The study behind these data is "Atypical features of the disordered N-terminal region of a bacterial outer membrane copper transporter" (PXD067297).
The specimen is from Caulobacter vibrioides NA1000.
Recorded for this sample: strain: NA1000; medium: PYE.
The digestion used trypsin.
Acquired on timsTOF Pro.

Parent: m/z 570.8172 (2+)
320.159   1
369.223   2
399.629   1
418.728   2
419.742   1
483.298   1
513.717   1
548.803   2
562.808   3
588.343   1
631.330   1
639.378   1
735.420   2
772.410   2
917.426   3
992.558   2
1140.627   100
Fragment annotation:
mz,ion
369.223,y3
639.378,y5
772.410,b7
735.420,y6-NH3
992.558,y9-NH3
1140.627,prec
Putative peptide: MGVTINRPPR
Certainty: 0.60
Other contenders: none of these, 0.40